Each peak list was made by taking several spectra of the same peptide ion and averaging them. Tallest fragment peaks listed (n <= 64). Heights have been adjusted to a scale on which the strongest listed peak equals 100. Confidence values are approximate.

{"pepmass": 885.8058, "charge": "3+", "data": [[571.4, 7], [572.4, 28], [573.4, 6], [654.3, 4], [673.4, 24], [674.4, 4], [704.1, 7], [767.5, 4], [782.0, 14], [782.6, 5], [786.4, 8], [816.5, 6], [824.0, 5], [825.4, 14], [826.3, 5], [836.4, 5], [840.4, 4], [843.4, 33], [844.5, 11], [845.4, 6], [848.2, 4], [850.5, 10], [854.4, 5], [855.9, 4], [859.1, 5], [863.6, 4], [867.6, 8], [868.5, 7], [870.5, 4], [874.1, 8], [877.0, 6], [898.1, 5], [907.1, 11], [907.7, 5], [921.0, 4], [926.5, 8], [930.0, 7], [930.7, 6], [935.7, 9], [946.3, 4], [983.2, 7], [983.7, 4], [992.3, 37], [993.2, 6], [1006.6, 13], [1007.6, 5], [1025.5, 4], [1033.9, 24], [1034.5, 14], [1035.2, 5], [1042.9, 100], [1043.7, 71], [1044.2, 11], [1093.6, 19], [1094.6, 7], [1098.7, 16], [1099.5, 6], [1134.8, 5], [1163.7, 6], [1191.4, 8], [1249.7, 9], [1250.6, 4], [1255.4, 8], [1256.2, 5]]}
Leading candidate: LSELQPEPLHYVGVSYGLTPSLQK (prob. 0.99)
Formula: C122H191N29O37 | Intensity explained: 52% | Protein match: RNA cytidine acetyltransferase (nat10, P87115) | Residues: 700-723 | Species: Schizosaccharomyces pombe | Order not fixed by the main ion series: L1-E3, L4-Q5, P6-E7, P8-V12, G13-V14, P20-K24
Explained peaks:
571.4,b5
572.4,y5
573.4,y5 isotope
673.4,y6
674.4,y6 isotope
782.0,b14²⁺
786.4,y7
825.4,b15²⁺ or y15²⁺
843.4,y8
844.5,y8 isotope
907.1,b16²⁺
930.0,y17²⁺
935.7,b17²⁺
992.3,b18²⁺
1006.6,y9
1042.9,b19²⁺ or y19²⁺
1093.6,y10
1094.6,y10 isotope
1163.7,y21²⁺
1249.7,y12
1250.6,y12 isotope

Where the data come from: Sample origin: Schizosaccharomyces pombe. How were the ions fragmented? By CID. Fragment masses are of low resolution, good to about 0.5 m/z.